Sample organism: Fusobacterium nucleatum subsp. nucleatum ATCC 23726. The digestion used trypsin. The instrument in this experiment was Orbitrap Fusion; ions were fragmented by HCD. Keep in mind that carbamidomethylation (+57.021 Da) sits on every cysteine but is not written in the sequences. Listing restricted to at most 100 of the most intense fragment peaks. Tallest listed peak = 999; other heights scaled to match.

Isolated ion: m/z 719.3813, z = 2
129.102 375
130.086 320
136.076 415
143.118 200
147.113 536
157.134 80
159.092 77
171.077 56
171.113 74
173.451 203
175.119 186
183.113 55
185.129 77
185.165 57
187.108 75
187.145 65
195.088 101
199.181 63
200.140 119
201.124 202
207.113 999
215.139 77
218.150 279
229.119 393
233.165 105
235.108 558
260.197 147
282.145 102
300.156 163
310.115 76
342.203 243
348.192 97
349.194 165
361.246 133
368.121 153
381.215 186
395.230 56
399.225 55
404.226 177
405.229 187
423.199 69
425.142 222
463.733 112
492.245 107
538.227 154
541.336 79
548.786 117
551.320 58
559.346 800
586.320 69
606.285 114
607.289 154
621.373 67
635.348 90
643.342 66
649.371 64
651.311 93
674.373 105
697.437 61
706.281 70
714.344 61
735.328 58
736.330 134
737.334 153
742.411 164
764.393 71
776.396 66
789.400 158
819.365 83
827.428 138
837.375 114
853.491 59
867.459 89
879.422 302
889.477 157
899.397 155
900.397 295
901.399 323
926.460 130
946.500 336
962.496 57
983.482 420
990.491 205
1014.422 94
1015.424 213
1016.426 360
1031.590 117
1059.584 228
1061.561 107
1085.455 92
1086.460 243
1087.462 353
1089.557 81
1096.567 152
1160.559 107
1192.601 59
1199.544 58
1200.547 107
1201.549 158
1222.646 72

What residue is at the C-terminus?
Lysine, i.e. K.

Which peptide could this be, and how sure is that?
LDILGHDDPTTIK [almost certain, 99%]

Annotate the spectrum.
129.102 [y1-H2O+], 130.086 [y1-NH3+], 147.113 [y1+], 201.124 [a2+], 229.119 [b2+], 260.197 [y2+], 282.145 [int PTT-H2O], 300.156 [int PTT], 310.115 [int GHD], 342.203 [b3+], 361.246 [y3+], 368.121 [int HDD], 399.225 [int DILG], 423.199 [int LGHD], 425.142 [int GHDD], 463.733 [y8++], 492.245 [y9++], 541.336 [y5-H2O+], 548.786 [y10++], 559.346 [y5+], 621.373 [a6+], 649.371 [b6+], 674.373 [y6+], 764.393 [b7+], 789.400 [y7+], 879.422 [b8+], 926.460 [y8+], 983.482 [y9+], 1096.567 [y10+], 1160.559 [b11-H2O+]